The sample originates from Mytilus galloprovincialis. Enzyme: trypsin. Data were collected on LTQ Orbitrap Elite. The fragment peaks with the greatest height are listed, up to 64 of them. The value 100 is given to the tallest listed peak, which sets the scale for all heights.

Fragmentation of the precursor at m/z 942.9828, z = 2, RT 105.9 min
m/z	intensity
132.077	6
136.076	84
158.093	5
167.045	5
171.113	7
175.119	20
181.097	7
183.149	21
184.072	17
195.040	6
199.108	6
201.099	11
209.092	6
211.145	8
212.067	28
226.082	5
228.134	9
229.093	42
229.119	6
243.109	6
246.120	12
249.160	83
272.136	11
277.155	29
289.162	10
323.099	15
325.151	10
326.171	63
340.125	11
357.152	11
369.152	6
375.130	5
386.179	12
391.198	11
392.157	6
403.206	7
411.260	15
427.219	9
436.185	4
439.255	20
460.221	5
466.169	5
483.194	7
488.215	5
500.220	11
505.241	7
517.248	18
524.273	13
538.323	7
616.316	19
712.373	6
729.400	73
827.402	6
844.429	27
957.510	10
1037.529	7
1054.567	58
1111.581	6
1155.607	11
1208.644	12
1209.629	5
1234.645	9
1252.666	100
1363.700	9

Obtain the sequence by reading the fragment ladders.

The precursor ion (m/z 942.9828, charge 2+) has a neutral mass of 1883.951 Da.

Series: y; read from: C-terminus; start: water plus a proton (19.018):
y1 175.119: +156.101 = R
y2 289.162: +114.043 = N
y3 403.206: +114.044 = N
y4 517.248: +114.042 = N
y5 616.316: +99.068 = V
y6 729.400: +113.084 = L/I
y7 844.429: +115.029 = D
y8 957.510: +113.081 = L/I
y9 1054.567: +97.057 = P
y10 1155.607: +101.040 = T
y11 1252.666: +97.059 = P
MH+ minus the last y ion: 632.29 = unidentified residues

b ions: N-terminus first, starting mass one proton (1.007):
b2 277.155: +276.148 = a gap that could be L/I + Y
b3 391.198: +114.043 = N
b4 505.241: +114.043 = N

b 505.241 plus y 1252.666 differs from the neutral mass plus two protons by 128.06 = Q

So far the sequence reads <gap 276.148>NNQPTPLDLVNNNR, with masses in place of the unread parts. Any L could be I.

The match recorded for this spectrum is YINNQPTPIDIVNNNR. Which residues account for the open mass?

Gap 276.148 -> YI (276.147)
The whole peptide comes to 1883.949 Da, against 1883.951 measured.

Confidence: high
Identified fragments: y(11) (1252.666) | Imm-Y (136.076) | a(2) (249.160) | y(6) (729.400) | int. PID (326.171) | y(9) (1054.567) | int. NN (229.093) | b(2) (277.155) | y(7) (844.429) | int. PI-CO (183.149) | int. PIDI (439.255) | y(1) (175.119) | y(5) (616.316) | y(4) (517.248) | int. PTPID (524.273) | y(3)-NH3 (386.179) | b(3) (391.198) | y(4)-NH3 (500.220) | int. NNQ (357.152) | y(2)-NH3 (272.136) | y(10) (1155.607) | int. NN-CO (201.099) | y(8) (957.510) | y(2) (289.162) | y(11)-H2O (1234.645) | int. IN (228.134) | y(12)-NH3 (1363.700) | int. TPID (427.219) | int. PI (211.145) | y(9)-NH3 (1037.529) | y(3) (403.206) | int. PIDIV (538.323) | b(4) (505.241) | int. PT-CO (171.113) | int. PT-H2O (181.097) | int. PT (199.108) | y(6)-NH3 (712.373) | int. ID (229.119) | y(7)-NH3 (827.402) | int. NQ (243.109) | b(4)-NH3 (488.215) | y(1)-NH3 (158.093)